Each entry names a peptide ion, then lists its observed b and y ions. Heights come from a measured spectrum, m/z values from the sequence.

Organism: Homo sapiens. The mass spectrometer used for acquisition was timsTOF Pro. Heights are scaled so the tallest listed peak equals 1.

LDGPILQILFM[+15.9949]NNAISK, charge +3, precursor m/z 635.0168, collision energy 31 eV
<peaks>
> 234.145 = 0.954 y2
> 286.140 = 0.453 b3
> 347.229 = 0.674 y3
> 383.193 = 0.570 b4
> 418.266 = 0.267 y4
> 470.731 = 0.826 y8++
> 496.277 = 0.500 b5
> 532.309 = 0.407 y5
> 583.816 = 1.000 y10++
> 609.361 = 0.686 b6
> 646.352 = 0.558 y6
> 704.387 = 0.116 y12++
> 737.419 = 0.651 b7
> 793.387 = 0.744 y7
> 837.966 = 0.907 y15++
> 850.503 = 0.558 b8
> 940.456 = 0.907 y8
> 963.587 = 0.314 b9
> 1053.540 = 0.256 y9
> 1166.624 = 0.442 y10
</peaks>

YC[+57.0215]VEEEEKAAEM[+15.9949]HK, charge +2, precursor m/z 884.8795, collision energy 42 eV
<peaks>
> 284.172 = 0.680 y2
> 324.101 = 1.000 b2
> 423.170 = 0.258 b3
> 431.207 = 0.649 y3
> 552.212 = 0.443 b4
> 560.250 = 0.526 y4
> 631.287 = 0.371 y5
> 681.255 = 0.103 b5
> 702.324 = 0.536 y6
> 810.297 = 0.258 b6
> 830.419 = 0.454 y7
> 959.461 = 0.206 y8
> 1088.504 = 0.742 y9
> 1338.552 = 0.278 b11
> 1346.589 = 0.237 y11
</peaks>

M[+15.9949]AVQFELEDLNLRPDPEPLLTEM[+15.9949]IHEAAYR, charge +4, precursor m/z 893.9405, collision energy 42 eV
<peaks>
> 219.080 = 0.478 b2
> 318.148 = 0.611 b3
> 373.683 = 1.000 y6++
> 409.219 = 0.383 y3
> 430.225 = 0.333 y7++
> 446.207 = 0.306 b4
> 480.257 = 0.517 y4
> 568.264 = 0.333 y9++
> 593.275 = 0.483 b5
> 609.299 = 0.833 y5
> 618.788 = 0.378 y10++
> 675.330 = 0.122 y11++
> 722.318 = 0.294 b6
> 731.872 = 0.489 y12++
> 746.358 = 0.500 y6
> 780.398 = 0.328 y13++
> 788.395 = 0.133 b13++
> 835.402 = 0.056 b7
> 836.922 = 0.322 b14++
> 859.442 = 0.539 y7
> 893.446 = 0.972 y15++
> 894.435 = 0.383 b15++
> 964.444 = 0.211 b8
> 999.485 = 0.139 y17++
> 1006.477 = 0.172 y8
> 1007.483 = 0.289 b17++
> 1056.009 = 0.139 b18++
> 1077.536 = 0.067 y18++
> 1112.551 = 0.256 b19++
> 1134.078 = 0.178 y19++
> 1135.520 = 0.067 y9
> 1192.555 = 0.328 b10
> 1236.568 = 0.189 y10
> 1247.642 = 0.189 y21++
> 1305.155 = 0.278 y22++
> 1306.598 = 0.283 b11
> 1462.736 = 0.061 y12
</peaks>

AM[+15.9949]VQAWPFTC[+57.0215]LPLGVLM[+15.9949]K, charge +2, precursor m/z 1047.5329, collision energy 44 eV
<peaks>
> 219.080 = 0.726 b2
> 318.148 = 0.301 b3
> 407.232 = 0.788 y3
> 446.207 = 0.377 b4
> 506.301 = 0.089 y4
> 517.244 = 1.000 b5
> 563.322 = 0.493 y5
> 703.323 = 0.425 b6
> 773.459 = 0.267 y7
> 800.376 = 0.384 b7
> 886.543 = 0.082 y8
> 947.444 = 0.281 b8
> 1046.574 = 0.301 y9
> 1048.492 = 0.349 b9
> 1294.690 = 0.452 y11
> 1391.743 = 0.164 y12
> 1577.822 = 0.356 y13
> 1648.859 = 0.075 y14
</peaks>

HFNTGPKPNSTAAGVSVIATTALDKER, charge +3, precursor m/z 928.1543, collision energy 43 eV
<peaks>
> 285.135 = 0.535 b2
> 432.257 = 0.545 y3
> 547.283 = 0.505 y4
> 557.247 = 0.455 b5
> 608.848 = 1.000 y11++
> 652.364 = 0.990 y12++
> 660.367 = 0.101 y5
> 662.326 = 0.636 b13++
> 731.405 = 0.222 y6
> 740.371 = 0.535 b15++
> 782.394 = 0.959 b7
> 783.887 = 0.626 b16++
> 832.452 = 0.323 y7
> 889.963 = 0.616 b18++
> 925.481 = 1.000 b19++
> 933.500 = 0.697 y8
> 1001.034 = 0.344 y20++
> 1004.537 = 0.576 y9
> 1026.529 = 0.252 b21++
> 1062.048 = 0.232 b22++
> 1113.608 = 0.525 y22++
> 1117.621 = 0.657 y10
> 1118.590 = 0.344 b23++
> 1181.570 = 0.444 b11
> 1249.664 = 0.444 y25++
> 1303.722 = 0.586 y12
> 1479.734 = 0.252 b15
</peaks>

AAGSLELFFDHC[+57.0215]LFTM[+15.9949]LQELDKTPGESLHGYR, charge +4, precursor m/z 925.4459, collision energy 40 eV
<peaks>
> 287.135 = 0.596 b4
> 338.182 = 0.115 y2
> 366.693 = 0.971 y6++
> 395.204 = 0.471 y3
> 400.219 = 0.423 b5
> 508.251 = 0.894 y9++
> 529.262 = 0.442 b6
> 532.263 = 0.490 y4
> 558.775 = 0.846 y10++
> 594.788 = 0.481 b11++
> 622.823 = 0.577 y11++
> 642.346 = 1.000 b7
> 732.379 = 0.404 y6
> 736.878 = 0.596 y13++
> 789.414 = 0.240 b8
> 801.400 = 0.789 y14++
> 804.879 = 0.433 b14++
> 855.403 = 0.106 b15++
> 861.421 = 0.096 y7
> 865.429 = 0.510 y15++
> 918.443 = 0.192 y8
> 921.971 = 0.317 y16++
> 928.921 = 0.644 b16++
> 985.463 = 0.548 b17++
> 995.489 = 0.683 y17++
> 1015.496 = 0.981 y9
> 1046.012 = 0.808 y18++
> 1049.492 = 0.423 b18++
> 1051.510 = 0.865 b10
> 1116.543 = 0.423 y10
> 1119.547 = 0.269 y19++
> 1176.089 = 0.692 y20++
> 1188.568 = 0.452 b11
> 1359.665 = 0.231 y12
> 1382.147 = 0.596 y23++
</peaks>

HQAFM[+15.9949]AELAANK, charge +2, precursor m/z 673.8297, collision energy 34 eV
<peaks>
> 261.156 = 0.393 y2
> 266.125 = 0.519 b2
> 332.193 = 0.489 y3
> 337.162 = 0.481 b3
> 403.230 = 0.400 y4
> 484.230 = 0.415 b4
> 516.314 = 0.081 y5
> 631.266 = 0.355 b5
> 645.357 = 0.489 y6
> 702.303 = 0.259 b6
> 716.394 = 0.400 y7
> 831.345 = 1.000 b7
> 944.429 = 0.104 b8
> 1010.498 = 0.244 y9
> 1015.467 = 0.370 b9
> 1081.535 = 0.259 y10
> 1086.504 = 0.281 b10
</peaks>

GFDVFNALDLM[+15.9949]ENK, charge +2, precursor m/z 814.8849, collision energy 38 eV
<peaks>
> 261.156 = 0.196 y2
> 320.124 = 1.000 b3
> 390.198 = 0.305 y3
> 419.193 = 0.474 b4
> 537.234 = 0.450 y4
> 566.261 = 0.133 b5
> 650.318 = 0.254 y5
> 680.304 = 0.190 b6
> 751.341 = 0.302 b7
> 765.345 = 0.831 y6
> 864.425 = 0.130 b8
> 878.429 = 0.535 y7
> 949.466 = 0.490 y8
> 979.452 = 0.115 b9
> 1063.509 = 0.036 y9
> 1092.536 = 0.079 b10
> 1210.577 = 0.233 y10
> 1239.571 = 0.109 b11
> 1309.646 = 0.030 y11
</peaks>